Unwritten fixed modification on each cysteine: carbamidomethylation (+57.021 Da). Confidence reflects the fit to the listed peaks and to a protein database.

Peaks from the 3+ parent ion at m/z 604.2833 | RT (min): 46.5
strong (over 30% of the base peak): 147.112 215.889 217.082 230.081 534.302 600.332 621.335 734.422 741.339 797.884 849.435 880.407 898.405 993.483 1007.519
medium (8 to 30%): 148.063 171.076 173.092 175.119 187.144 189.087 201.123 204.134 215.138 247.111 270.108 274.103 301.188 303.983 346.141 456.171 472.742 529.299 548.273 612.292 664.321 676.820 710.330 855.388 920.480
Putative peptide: TDLEEEREVTFEEGK
Estimated confidence: 0.99
PTMs: none | Formula: C76H119N19O32 | Monoisotopic mass: 1809.8269 Da | Bond coverage: 8 of 14 | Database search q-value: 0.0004 | Protein match: Ras-related protein Rab-17 (RAB17, A0AAA9SBC3) | Location: 154-168
Matched peaks: 797.884 [y13++], 741.339 [y12++], 147.112 [y1], 217.082 [b2], 855.388 [y14++], 204.134 [y2], 189.087 [a2], 676.820 [y11++], 612.292 [y10++], 710.330 [y6]
Likely also present: EASADLSPYVR, 2+, precursor 604.30. Ions: 175.119 [y1], 534.302 [y4], 621.335 [y5], 734.422 [y6], 920.480 [y8], 1007.519 [y9]

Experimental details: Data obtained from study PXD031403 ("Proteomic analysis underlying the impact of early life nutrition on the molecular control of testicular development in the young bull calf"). The sample comes from Bos taurus. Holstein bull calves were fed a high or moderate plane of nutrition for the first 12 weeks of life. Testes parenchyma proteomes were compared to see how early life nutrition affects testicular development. Sample conditions: material: testes parenchyma. Peptides were generated by digestion with trypsin. Measured on Q Exactive (HCD).